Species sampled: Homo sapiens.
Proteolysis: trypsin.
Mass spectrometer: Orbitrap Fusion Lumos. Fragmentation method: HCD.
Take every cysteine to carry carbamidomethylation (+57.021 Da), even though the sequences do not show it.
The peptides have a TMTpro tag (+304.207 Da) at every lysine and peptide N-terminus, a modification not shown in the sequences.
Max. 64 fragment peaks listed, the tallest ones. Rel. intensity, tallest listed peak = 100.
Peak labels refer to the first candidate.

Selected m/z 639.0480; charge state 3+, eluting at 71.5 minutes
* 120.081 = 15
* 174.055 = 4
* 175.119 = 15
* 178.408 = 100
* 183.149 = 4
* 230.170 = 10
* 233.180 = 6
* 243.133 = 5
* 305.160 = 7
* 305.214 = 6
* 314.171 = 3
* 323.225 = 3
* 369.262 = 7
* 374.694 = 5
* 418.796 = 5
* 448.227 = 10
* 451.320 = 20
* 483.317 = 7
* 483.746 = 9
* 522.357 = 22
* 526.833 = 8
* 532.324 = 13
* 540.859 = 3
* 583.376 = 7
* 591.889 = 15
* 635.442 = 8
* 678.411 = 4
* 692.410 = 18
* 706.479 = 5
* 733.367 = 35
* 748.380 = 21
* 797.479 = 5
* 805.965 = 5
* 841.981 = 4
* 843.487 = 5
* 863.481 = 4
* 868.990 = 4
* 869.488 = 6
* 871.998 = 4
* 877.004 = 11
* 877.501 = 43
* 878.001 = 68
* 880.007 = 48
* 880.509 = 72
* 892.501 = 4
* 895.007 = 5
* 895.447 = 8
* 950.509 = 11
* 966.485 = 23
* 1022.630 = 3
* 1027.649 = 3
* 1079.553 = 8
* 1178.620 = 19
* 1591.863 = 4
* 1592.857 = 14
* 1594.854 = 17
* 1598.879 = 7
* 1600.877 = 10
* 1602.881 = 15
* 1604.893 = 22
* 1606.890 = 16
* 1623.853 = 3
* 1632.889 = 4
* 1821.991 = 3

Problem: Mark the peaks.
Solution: y1+ 175.12; y4+ 532.32; y6+ 863.48; y7+ 950.51; y8+ 1079.55; y9+ 1178.62; b1++ 369.26; b2++ 418.80; b3++ 483.32; b4++ 526.83; b5++ 583.38; b6++ 692.41; b8++ 797.48; y2-NH3+ 305.16; y5-NH3+ 733.37; imm(F) 120.08; tag ion 305.21

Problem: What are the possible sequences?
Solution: KVESLW(diox)PIFR, probability 90%

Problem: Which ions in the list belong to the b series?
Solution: b1, b2, b3, b4, b5, b6 and b8.

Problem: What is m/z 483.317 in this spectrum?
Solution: The annotation at m/z 483.317 is b3++, which stands for the first 3 residues (KVE), charge 2+.